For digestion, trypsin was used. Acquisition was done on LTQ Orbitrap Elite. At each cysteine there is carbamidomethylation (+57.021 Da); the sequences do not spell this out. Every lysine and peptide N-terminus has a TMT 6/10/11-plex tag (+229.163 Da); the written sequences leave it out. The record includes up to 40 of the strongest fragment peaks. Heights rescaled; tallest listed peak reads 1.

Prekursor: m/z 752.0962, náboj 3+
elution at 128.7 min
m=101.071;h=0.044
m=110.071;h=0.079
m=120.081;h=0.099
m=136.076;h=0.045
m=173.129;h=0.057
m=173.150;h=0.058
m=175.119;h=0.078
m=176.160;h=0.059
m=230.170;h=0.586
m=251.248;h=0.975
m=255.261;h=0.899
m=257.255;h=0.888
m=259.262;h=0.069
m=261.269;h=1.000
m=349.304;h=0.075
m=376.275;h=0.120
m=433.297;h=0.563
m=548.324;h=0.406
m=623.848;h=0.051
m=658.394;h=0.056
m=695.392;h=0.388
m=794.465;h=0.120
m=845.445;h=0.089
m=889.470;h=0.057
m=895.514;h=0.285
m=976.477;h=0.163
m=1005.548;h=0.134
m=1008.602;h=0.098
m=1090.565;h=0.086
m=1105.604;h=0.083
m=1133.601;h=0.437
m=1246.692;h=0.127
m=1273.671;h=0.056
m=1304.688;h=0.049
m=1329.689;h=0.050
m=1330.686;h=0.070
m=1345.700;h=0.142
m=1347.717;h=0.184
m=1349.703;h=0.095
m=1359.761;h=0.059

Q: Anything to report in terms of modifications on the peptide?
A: Yes. The peptide carries the following: deamidation on N11.

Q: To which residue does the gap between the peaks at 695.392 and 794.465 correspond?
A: Delta = 99.073; match: valine (V) (residue mass 99.068).

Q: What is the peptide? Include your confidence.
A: EKCEQIITVFN[+0.9840]GK
Match confidence: confident

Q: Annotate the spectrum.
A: Q immonium = 101.071, F immonium = 120.081, intact tag = 230.170, y1 = 376.275, y2 = 433.297, y3 = 548.324, b6 2+ = 623.848, y4 = 695.392, y5 = 794.465, y6 = 895.514, b4 = 1005.548, y7 = 1008.602, a5 = 1105.604, b5 = 1133.601, b6 = 1246.692, b7 = 1359.761